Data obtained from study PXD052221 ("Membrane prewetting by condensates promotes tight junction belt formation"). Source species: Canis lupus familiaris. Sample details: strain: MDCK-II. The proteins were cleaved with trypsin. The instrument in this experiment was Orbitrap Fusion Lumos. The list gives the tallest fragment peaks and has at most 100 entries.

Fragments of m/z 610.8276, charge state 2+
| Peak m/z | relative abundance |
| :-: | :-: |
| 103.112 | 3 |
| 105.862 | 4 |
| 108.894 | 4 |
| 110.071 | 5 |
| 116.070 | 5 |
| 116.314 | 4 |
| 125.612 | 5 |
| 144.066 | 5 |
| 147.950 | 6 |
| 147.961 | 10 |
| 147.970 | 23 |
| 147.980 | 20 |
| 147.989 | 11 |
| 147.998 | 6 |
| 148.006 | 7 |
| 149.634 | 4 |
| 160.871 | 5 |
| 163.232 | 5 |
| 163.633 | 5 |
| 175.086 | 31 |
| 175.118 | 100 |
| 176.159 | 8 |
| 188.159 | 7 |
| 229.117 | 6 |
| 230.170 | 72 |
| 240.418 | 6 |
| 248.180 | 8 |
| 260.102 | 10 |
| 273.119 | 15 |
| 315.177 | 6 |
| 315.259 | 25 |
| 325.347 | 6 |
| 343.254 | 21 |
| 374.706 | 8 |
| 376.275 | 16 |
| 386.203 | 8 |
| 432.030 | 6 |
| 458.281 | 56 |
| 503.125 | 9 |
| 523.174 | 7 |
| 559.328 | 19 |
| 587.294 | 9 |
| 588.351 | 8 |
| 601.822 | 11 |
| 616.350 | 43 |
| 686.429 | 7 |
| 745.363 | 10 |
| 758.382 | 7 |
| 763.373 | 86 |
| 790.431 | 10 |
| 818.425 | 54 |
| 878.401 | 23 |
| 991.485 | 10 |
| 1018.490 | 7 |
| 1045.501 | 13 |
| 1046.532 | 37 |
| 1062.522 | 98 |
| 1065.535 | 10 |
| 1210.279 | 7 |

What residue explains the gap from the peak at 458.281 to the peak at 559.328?
gap=101.047; residue=threonine (T); residue mass=101.048

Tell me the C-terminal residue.
Residue: arginine (R).

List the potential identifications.
[+229.1629]-IDTGW[+15.9949]LDR
Confidence: fairly high

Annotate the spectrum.
175.118: y1, 763.373: y6, 878.401: y7, 343.254: b1, 458.281: b2, 559.328: b3, 616.350: b4, 818.425: b5, 1046.532: b7, 273.119: y2-NH3, 386.203: y3-NH3, 587.294: y4-H2O, 745.363: y6-H2O, 315.259: a1, 588.351: a4, 790.431: a5, 601.822: prec-H2O++, 229.117: int. LD, 260.102: int. GW[+15.9949], 230.170: intact tag

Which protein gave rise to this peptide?
Acetyl-CoA carboxylase 1 (ACACA, A0A8C0RX08), residues 645 to 652.